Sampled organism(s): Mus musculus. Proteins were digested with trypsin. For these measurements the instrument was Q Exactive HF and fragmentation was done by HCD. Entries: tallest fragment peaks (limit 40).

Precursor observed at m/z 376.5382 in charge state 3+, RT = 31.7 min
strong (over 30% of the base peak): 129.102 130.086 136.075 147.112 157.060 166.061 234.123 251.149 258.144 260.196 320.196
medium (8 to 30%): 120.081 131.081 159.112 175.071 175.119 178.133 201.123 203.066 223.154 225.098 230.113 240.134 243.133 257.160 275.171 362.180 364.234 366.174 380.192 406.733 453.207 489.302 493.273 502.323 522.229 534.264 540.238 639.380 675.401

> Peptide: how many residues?
10 residues in total.

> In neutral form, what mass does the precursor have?
Take the m/z, subtract 1.00728, multiply what remains by 3, and you get 1126.593 Da.

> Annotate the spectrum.
m/z 147.112: y1 +K
m/z 275.171: y2 +Q
m/z 489.302: y4 +LT
m/z 675.401: y6 +SV
m/z 406.733: y7++ +H
m/z 203.066: b2 +SD
m/z 453.207: b4 +LH
m/z 540.238: b5 +S
m/z 129.102: y1-H2O
m/z 130.086: y1-NH3
m/z 257.160: y2-H2O
m/z 258.144: y2-NH3
m/z 522.229: b5-H2O
m/z 175.071: a2
m/z 366.174: internal-DLH

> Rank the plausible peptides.
SDLHSVLTQK
Match confidence: 0.99